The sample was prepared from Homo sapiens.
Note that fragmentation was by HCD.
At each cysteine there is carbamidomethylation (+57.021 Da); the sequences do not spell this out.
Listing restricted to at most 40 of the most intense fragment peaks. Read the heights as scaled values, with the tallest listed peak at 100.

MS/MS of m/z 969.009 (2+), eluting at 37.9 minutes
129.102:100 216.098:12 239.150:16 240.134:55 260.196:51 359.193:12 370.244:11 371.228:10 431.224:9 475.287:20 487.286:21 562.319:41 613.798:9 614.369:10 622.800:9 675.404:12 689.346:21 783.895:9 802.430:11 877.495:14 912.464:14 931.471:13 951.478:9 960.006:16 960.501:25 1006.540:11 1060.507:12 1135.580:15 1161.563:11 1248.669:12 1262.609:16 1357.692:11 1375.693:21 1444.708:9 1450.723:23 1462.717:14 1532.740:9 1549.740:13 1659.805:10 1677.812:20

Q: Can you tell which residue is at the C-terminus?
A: It is leucine or isoleucine (L/I).

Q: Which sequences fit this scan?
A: KTEKSN[Deamidated]IEETTISSQKI
ID confidence: 99%

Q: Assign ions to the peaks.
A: 216.098 = int(SQ) | 260.196 = y_2 | 359.193 = b_3 | 370.244 = y_3-H2O | 371.228 = y_3-NH3 | 431.224 = int(SSQK) | 475.287 = y_4 | 487.286 = b_4 | 562.319 = y_5 | 622.800 = b_11-H2O 2+ | 675.404 = y_6 | 689.346 = b_6 | 802.430 = b_7 | 877.495 = y_8 | 931.471 = b_8 | 960.006 = precursor-H2O 2+ | 960.501 = precursor-NH3 2+ | 1006.540 = y_9 | 1060.507 = b_9 | 1135.580 = y_10 | 1161.563 = b_10 | 1248.669 = y_11 | 1262.609 = b_11 | 1357.692 = b_12-H2O | 1375.693 = b_12 | 1444.708 = b_13-H2O | 1450.723 = y_13 | 1462.717 = b_13 | 1532.740 = b_14-NH3 | 1659.805 = b_15-H2O | 1677.812 = b_15